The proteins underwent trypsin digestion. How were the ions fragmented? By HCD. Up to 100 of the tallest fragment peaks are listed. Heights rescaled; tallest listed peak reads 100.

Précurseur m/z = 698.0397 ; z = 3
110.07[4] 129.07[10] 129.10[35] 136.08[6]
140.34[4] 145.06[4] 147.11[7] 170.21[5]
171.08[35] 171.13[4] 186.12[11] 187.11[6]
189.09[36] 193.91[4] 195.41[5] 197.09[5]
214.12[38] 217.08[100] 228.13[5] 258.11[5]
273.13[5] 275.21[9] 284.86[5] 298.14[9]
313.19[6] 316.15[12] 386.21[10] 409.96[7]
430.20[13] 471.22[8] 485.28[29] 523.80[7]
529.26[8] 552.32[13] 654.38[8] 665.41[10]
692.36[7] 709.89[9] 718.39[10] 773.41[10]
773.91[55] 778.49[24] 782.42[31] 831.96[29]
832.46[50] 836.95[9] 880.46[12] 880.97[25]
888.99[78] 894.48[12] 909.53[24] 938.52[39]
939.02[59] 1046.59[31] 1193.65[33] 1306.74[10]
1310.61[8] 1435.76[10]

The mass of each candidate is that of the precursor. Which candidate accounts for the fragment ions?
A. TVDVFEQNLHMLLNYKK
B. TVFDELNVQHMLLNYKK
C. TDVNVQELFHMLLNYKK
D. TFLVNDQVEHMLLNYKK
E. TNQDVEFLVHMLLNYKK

C, TDVNVQELFHMLLNYKK.

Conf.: almost certain
Matched peaks: [(217.08, "b_2"), (888.99, "y_14++"), (939.02, "y_15++ isotope"), (773.91, "y_12-NH3++"), (832.46, "y_13++ isotope"), (938.52, "y_15++"), (214.12, "int(VN)"), (189.09, "a_2"), (129.10, "y_1-H2O"), (1193.65, "y_9"), (1046.59, "y_8"), (782.42, "y_12++"), (831.96, "y_13++"), (909.53, "y_7"), (778.49, "y_6"), (430.20, "b_4"), (552.32, "y_4"), (316.15, "b_3"), (880.46, "y_14-NH3++"), (186.12, "int(VN-CO)"), (665.41, "y_5"), (1306.74, "y_10"), (773.41, "y_12-H2O++"), (718.39, "y_11++"), (709.89, "y_11-NH3++"), (275.21, "y_2"), (298.14, "b_3-H2O"), (529.26, "b_5"), (147.11, "y_1"), (523.80, "y_8++"), (692.36, "p-NH3+++"), (313.19, "int(VNV)"), (136.08, "imm(Y)"), (228.13, "int(VQ)"), (258.11, "int(QE)"), (110.07, "imm(H)")]